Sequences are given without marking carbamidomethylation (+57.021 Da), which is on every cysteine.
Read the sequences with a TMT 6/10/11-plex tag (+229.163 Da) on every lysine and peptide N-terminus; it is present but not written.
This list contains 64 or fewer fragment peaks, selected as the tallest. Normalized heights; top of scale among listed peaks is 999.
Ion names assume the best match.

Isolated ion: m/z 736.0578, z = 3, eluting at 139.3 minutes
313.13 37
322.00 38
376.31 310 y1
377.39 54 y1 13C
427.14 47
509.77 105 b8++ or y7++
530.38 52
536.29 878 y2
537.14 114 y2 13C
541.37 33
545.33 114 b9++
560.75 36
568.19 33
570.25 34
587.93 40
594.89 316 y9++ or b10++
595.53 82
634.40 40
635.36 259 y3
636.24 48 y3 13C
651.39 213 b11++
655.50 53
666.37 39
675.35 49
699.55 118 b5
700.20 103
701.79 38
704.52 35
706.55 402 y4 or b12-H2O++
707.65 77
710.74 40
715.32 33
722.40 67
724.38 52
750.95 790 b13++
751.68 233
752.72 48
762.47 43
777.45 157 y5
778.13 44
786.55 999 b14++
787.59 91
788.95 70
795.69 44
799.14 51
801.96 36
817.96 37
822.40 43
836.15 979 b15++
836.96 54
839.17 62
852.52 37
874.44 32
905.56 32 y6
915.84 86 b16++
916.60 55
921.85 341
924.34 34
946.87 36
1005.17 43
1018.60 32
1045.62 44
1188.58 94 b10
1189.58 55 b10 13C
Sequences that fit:
* DAPEGGFDAVLQAAVCK | secure, 99%
PTMs: only the fixed ones
Formula: C91[13C]8H158N22[15N]2O30S
Error: +0.5 ppm
Explained intensity: 70%
Protein: Integrin beta-5 (ITGB5, P18084)
Location: 244-260
Protein's organism: Homo sapiens
Neutral mass: 2205.152 Da
Order not fixed by the main ion series: D1-G5, G6-A9

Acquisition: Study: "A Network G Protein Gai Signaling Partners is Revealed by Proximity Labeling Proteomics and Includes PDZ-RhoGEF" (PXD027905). Species: Homo sapiens. Digestion: trypsin. Instrument and fragmentation method: Orbitrap Fusion, CID. Expect fragment mass errors of up to 0.5 m/z.